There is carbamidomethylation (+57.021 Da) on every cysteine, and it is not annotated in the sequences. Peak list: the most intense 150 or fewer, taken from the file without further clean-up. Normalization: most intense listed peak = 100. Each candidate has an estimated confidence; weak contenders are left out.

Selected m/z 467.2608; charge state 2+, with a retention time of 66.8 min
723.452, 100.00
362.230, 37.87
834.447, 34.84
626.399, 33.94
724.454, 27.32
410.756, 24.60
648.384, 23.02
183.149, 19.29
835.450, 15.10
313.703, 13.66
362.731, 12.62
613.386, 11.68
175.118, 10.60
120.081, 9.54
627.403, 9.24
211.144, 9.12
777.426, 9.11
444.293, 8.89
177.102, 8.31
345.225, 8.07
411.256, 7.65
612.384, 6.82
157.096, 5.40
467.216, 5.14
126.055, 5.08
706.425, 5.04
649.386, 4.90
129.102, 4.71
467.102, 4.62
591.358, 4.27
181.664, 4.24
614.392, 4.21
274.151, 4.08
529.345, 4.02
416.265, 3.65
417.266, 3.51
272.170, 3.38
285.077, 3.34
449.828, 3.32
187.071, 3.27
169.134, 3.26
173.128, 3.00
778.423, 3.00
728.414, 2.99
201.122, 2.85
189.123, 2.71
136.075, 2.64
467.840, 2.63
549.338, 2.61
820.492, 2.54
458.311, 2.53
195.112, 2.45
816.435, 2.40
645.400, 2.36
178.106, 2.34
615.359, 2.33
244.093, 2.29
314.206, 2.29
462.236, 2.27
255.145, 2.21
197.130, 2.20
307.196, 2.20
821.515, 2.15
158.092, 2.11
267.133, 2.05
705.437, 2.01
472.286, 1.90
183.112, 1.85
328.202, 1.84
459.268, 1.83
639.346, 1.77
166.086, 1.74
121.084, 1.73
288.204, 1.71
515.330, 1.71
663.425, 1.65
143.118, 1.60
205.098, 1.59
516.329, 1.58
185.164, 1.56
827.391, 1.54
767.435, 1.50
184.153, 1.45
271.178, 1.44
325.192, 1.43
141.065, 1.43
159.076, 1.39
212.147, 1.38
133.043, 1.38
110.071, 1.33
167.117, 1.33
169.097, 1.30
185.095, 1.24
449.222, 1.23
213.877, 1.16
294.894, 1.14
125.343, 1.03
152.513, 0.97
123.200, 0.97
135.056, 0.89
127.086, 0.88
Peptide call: VGEGFVGLR - high
Mods: none; Monoisotopic mass: 932.5080 Da; Intensity explained: 25%; Bonds covered: 8 of 8; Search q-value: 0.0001; Protein's organism: Mycobacterium tuberculosis
Peaks accounted for: [(834.447, "y8"), (648.384, "y6"), (835.450, "y8 13C"), (175.118, "y1"), (120.081, "imm(F)"), (777.426, "y7"), (444.293, "y4"), (345.225, "y3"), (157.096, "b2"), (649.386, "y6 13C"), (129.102, "a2"), (591.358, "y5"), (778.423, "y7 13C"), (816.435, "y8-H2O"), (244.093, "internal-GEG"), (158.092, "y1-NH3"), (328.202, "y3-NH3"), (121.084, "imm(F) 13C"), (288.204, "y2"), (271.178, "y2-NH3")]
Likely also present: LPPPAAVLR [z=2] - b2 211.144, y4 458.311, y5 529.345, y6 626.399, y7 723.452

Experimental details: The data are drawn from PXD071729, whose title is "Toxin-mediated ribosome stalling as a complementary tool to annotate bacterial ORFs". Sample organism: Mycobacterium tuberculosis H37Rv. The proteins had been digested by trypsin. Acquired on Orbitrap Eclipse.